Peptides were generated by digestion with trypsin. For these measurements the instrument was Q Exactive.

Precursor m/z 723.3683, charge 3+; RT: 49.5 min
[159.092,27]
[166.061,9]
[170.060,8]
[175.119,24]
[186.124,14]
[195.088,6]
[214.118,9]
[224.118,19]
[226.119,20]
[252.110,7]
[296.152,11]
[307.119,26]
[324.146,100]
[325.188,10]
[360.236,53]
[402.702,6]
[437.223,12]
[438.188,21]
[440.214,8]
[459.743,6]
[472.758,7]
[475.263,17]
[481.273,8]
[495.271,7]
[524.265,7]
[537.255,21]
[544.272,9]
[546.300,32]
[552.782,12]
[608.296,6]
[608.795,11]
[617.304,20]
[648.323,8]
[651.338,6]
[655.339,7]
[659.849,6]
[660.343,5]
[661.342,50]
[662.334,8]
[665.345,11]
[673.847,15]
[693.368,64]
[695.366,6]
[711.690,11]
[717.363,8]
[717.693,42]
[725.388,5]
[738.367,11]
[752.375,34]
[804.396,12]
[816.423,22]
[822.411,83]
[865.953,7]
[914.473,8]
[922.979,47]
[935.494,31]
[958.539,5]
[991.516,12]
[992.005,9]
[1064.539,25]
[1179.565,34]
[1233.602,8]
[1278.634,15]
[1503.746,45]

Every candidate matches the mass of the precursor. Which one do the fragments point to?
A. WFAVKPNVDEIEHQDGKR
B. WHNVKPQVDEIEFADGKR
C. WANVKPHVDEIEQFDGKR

Answer: B

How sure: confident, 99%
Peaks accounted for:
159.092 → imm W
175.119 → y1
186.124 → internal-GK
214.118 → internal-NV
226.119 → internal-PQ
252.110 → internal-HN
296.152 → a2
324.146 → b2
325.188 → internal-PQV
360.236 → y3
402.702 → y7-H2O^2+
437.223 → b7-NH3^2+
438.188 → b3
440.214 → internal-PQVD
475.263 → y4
495.271 → b8^2+
537.255 → b4
544.272 → b9-NH3^2+
546.300 → y5
552.782 → b9^2+
608.296 → b10-H2O^2+
608.795 → b10-NH3^2+
617.304 → b10^2+
648.323 → b5-NH3
661.342 → y17^3+
665.345 → b5
673.847 → b11^2+
693.368 → y6
717.363 → precursor-H2O^3+
717.693 → precursor-NH3^3+
738.367 → b12^2+
752.375 → y13^2+
804.396 → y7-H2O
816.423 → y14^2+
822.411 → y7
865.953 → y15^2+
914.473 → y16-NH3^2+
922.979 → y16^2+
935.494 → y8
991.516 → y17^2+
1064.539 → y9
1179.565 → y10
1233.602 → b10
1278.634 → y11
1503.746 → y13